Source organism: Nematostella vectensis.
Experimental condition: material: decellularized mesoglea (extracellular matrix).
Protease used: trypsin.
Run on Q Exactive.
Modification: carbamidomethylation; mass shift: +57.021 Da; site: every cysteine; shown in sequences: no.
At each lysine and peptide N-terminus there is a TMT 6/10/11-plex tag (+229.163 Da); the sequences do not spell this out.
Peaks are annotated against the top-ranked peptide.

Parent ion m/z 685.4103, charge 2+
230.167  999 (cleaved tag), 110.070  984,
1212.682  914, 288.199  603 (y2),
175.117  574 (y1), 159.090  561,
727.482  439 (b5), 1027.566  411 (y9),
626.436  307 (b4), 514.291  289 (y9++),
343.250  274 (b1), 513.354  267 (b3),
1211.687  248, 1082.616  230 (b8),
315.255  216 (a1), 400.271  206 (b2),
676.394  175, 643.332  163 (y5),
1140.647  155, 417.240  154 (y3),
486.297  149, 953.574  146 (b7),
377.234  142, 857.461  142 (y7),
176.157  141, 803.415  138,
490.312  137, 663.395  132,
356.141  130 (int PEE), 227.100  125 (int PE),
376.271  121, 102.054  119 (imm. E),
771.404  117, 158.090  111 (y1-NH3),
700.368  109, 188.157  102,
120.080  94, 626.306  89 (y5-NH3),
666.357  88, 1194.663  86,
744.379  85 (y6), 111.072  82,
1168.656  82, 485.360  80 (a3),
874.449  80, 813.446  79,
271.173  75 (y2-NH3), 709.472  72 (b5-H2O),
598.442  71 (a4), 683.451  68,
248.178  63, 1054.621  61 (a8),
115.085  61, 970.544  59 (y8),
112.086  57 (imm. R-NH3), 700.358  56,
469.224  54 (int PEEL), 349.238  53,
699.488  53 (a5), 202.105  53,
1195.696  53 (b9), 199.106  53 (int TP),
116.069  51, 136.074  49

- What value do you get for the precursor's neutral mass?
  1368.806 Da, which is the difference m/z − 1.00728 multiplied by 2.

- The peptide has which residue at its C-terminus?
  Arginine (R).

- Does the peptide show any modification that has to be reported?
  No reportable modification.

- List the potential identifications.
    LGLLTPEELR [very high]

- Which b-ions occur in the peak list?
  b1, b2, b3, b4, b5, b7, b8 and b9.

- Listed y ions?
  y1, y2, y3, y5, y6, y7, y8 and y9.

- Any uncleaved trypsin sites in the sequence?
  None present.

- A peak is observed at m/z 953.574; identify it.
  m/z 953.574 is b7: the first 7 residues (LGLLTPE), charge 1+.